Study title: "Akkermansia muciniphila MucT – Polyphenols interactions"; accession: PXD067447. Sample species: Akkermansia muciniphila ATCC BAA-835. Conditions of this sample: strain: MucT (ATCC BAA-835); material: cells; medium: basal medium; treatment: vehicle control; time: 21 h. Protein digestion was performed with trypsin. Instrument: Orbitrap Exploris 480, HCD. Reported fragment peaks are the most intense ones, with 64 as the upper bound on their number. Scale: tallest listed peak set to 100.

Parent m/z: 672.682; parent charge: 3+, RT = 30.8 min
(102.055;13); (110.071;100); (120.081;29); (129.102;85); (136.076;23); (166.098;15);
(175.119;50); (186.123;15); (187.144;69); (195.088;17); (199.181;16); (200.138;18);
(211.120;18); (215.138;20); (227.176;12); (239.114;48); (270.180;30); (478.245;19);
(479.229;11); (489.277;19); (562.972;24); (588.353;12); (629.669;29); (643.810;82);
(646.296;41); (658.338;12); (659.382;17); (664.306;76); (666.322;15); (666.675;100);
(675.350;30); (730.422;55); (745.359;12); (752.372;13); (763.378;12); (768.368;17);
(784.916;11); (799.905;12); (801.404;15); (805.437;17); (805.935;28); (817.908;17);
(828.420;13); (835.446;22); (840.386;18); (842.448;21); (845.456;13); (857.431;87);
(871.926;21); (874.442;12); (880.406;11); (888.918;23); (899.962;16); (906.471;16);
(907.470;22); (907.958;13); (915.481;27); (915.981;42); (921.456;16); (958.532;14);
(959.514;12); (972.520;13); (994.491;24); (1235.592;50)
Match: EAETWRERLDAAVAGSVR
Conf.: very strong
Formula: C85H138N28O29 | Calculated mass: 2015.0185 Da | Cleavages seen: 12 of 17 | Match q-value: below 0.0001 | Species: Akkermansia muciniphila | Measured neutral mass: 2015.024 Da | Residues whose order the peaks leave open: A2-E3, T4-R8
Assigned peaks: 666.675 (prec-H2O 3+) | 643.810 (b10 2+) | 730.422 (y8) | 175.119 (y1) | 629.669 (y17 3+) | 562.972 (y15 3+) | 835.446 (y15-NH3 2+) | 871.926 (b16 2+) | 489.277 (y5) | 659.382 (y7) | 921.456 (b17 2+) | 899.962 (y16-NH3 2+) | 958.532 (y10) | 828.420 (b15 2+) | 102.055 (a1) | 845.456 (y9) | 799.905 (b14 2+) | 588.353 (y6) | 784.916 (y14-NH3 2+)